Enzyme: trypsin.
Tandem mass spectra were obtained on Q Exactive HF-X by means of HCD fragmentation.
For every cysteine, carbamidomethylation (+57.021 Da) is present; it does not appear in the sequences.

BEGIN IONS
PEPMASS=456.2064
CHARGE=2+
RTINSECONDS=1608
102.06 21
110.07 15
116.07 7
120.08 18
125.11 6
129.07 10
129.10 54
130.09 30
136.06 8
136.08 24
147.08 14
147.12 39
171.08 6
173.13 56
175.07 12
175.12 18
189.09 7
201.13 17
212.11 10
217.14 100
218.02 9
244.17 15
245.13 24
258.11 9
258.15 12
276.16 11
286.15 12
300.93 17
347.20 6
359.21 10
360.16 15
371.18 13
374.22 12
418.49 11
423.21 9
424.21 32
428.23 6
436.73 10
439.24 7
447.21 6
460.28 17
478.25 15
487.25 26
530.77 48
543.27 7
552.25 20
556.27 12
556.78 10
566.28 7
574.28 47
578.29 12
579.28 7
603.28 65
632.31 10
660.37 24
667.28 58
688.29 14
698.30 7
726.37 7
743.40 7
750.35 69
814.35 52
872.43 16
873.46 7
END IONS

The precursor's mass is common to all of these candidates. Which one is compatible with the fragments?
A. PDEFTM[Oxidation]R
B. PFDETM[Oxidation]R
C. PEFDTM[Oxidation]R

PFDETM[Oxidation]R, listed as B. Matched b and y ions per candidate: 3 for A, 6 for B and 3 for C.

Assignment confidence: 99%
Peak identities: a2 = 217.14 | y6-CH4SO = 750.35 | y5-CH4SO = 603.28 | y5 = 667.28 | y6 = 814.35 | precursor-CH4SO^2 = 424.21 | b2 = 245.13 | Imm-E = 102.06 | y4 = 552.25 | Imm-F = 120.08 | y1 = 175.12 | b3 = 360.16 | y3-CH4SO = 359.21 | y3 = 423.21